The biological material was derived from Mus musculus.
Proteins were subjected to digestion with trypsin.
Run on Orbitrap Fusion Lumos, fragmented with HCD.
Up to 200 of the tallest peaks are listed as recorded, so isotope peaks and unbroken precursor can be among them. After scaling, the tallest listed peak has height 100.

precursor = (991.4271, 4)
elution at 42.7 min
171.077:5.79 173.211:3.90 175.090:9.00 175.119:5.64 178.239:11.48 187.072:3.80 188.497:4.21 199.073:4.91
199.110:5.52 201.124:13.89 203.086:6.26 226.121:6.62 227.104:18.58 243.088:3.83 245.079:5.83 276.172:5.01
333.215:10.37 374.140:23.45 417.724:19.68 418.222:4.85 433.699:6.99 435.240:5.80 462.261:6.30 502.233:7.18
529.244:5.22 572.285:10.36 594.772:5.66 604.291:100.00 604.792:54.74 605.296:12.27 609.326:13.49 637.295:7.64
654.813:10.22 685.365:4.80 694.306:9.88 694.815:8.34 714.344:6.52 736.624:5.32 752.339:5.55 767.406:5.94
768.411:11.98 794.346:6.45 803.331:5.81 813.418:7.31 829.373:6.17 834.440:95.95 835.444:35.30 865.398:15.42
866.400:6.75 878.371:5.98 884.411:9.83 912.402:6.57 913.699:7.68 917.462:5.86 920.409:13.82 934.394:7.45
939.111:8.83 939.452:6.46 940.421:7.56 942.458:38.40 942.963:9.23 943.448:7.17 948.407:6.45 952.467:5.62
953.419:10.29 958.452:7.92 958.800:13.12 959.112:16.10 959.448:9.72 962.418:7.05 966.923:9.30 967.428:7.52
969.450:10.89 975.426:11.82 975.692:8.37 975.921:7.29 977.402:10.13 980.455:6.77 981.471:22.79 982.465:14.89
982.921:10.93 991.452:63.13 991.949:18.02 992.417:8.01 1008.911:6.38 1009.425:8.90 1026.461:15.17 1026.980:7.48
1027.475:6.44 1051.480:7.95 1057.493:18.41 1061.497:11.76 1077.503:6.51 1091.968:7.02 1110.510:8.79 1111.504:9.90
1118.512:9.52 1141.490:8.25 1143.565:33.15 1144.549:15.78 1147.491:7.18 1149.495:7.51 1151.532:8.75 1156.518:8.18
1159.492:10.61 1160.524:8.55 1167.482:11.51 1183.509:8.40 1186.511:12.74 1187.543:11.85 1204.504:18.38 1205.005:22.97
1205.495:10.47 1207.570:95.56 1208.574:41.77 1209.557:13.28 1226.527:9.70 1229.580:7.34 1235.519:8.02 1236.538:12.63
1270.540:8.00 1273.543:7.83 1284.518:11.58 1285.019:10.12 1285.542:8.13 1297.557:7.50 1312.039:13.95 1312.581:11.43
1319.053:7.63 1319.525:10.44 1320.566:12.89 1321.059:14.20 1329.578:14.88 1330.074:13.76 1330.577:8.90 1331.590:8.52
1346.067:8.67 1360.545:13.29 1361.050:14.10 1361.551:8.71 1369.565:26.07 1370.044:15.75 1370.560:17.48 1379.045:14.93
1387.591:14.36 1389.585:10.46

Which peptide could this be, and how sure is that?
DLKGPSSQEDESGGLEDS[Phospho]PDRGAC[Carbamidomethyl]STPEM[Oxidation]PQFESVK
Assignment confidence: firm, 99%
Alternatives: none

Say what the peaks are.
y3 at 333.22, y4 at 462.26, y5 at 609.33, y7 at 834.44, y7++ at 417.72, y8 at 981.47, y9 at 1110.51, y10 at 1207.57, y10++ at 604.29, y11++ at 654.81, y16++ at 920.41, y18++ at 1026.46, y20++ at 1167.48, y23+++ at 878.37, y34++++ at 934.39, b7 at 685.37, b8 at 813.42, b9 at 942.46, b10 at 1057.49, b10++ at 529.24, b11 at 1186.51, b12 at 1273.54, b12++ at 637.30, b14 at 1387.59, b14++ at 694.31, b23++ at 1204.50, b23+++ at 803.33, b24++ at 1284.52, y10-CH4SO at 1143.57, y10-CH4SO++ at 572.29, b4-NH3++ at 199.11, b13-H2O at 1312.58, b14-H2O at 1369.57, b24-H3PO4++ at 1235.52, b25-H2O++ at 1319.05, b25-NH3++ at 1319.53, b26-H3PO4++ at 1329.58, b26-NH3++ at 1370.04, a2 at 201.12, precursor-H3PO4++++ at 966.92, precursor-CH4SO++++ at 975.43, internal-PQ at 226.12, internal-PE at 227.10, internal-ED at 245.08, internal-PEM[Oxidation] at 374.14, internal-PQFE at 502.23, y7++ 13C at 418.22, y10++ 13C at 604.79, y10++ 13C2 at 605.30, y7 13C at 835.44, y9 13C at 1111.50, b23++ 13C at 1205.01, y10 13C at 1208.57, b24++ 13C at 1285.02, b26-H3PO4++ 13C at 1330.07, b26-H3PO4++ 13C2 at 1330.58, b14-H2O 13C at 1370.56